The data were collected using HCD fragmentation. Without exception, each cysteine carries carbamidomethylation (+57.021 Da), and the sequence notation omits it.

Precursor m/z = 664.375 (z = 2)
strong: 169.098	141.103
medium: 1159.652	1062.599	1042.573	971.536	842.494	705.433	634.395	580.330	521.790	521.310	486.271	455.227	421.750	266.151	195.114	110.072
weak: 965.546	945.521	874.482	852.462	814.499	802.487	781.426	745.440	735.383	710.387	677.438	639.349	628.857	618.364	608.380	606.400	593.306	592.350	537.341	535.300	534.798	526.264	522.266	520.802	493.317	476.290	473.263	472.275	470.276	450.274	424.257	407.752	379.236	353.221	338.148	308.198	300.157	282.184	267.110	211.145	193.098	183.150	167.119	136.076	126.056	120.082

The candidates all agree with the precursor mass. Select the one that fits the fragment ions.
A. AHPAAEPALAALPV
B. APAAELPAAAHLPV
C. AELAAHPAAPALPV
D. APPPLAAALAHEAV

Pick D, APPPLAAALAHEAV. Looking at matched b and y ions, we get 1 for A, 4 for B, 3 for C and 16 for D.

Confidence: secure
Peak identities:
110.072,imm. H
141.103,a2
167.119,internal-PP-28
169.098,b2
183.150,internal-PL-28
195.114,internal-PP
211.145,internal-PL
266.151,b3
267.110,internal-HE
282.184,internal-PLA
300.157,y3-18
308.198,internal-PPL
338.148,internal-AHE
353.221,internal-PLAA
379.236,internal-PPLA
424.257,internal-PLAAA
450.274,internal-PPLAA
455.227,y4
476.290,b5
521.310,internal-PPLAAA
526.264,y5
537.341,internal-PLAAAL
580.330,y12(2+)
618.364,b7
628.857,y13(2+)
639.349,y6
710.387,y7
781.426,y8
802.487,b9
852.462,y9
965.546,y10
1062.599,y11
1159.652,y12